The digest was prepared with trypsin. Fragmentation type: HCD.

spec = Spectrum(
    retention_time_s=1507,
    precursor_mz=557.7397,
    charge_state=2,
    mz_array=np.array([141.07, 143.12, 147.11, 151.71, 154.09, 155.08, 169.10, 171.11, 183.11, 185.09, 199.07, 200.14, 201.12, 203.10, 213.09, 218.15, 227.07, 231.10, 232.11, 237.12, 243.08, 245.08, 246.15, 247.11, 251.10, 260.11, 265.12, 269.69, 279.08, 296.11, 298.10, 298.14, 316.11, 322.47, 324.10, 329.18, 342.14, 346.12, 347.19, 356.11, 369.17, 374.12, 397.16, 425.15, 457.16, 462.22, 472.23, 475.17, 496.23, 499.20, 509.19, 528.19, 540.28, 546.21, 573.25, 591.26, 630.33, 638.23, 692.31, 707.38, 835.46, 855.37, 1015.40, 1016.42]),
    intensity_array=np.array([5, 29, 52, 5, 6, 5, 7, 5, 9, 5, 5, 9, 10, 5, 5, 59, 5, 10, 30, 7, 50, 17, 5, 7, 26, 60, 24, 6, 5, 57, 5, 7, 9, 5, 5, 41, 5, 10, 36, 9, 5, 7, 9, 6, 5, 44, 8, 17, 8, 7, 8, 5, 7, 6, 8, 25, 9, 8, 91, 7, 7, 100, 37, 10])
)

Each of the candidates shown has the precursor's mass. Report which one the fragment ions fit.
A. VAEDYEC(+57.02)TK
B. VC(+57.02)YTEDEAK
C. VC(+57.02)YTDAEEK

Candidate B, VC(+57.02)YTEDEAK. Looking at matched b and y ions, we get 3 for A, 9 for B and 6 for C.

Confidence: high, 99%
Annotation: 855.37 = y7; 692.31 = y6; 260.11 = b2; 218.15 = y2; 147.11 = y1; 462.22 = y4; 329.18 = y3-H2O; 1015.40 = y8; 347.19 = y3; 232.11 = a2; 591.26 = y5; 265.12 = YT internal; 245.08 = ED internal; 475.17 = TEDE internal; 346.12 = TED internal; 231.10 = TE internal; 201.12 = y2-NH3; 316.11 = DEA internal; 200.14 = y2-H2O; 509.19 = YTED internal; 573.25 = y5-H2O; 247.11 = YT-H2O internal; 499.20 = y8-H2O²⁺; 237.12 = YT-CO internal; 425.15 = C(+57.02)YT internal; 213.09 = TE-H2O internal; 203.10 = TE-CO internal; 227.07 = ED-H2O internal; 298.10 = DEA-H2O internal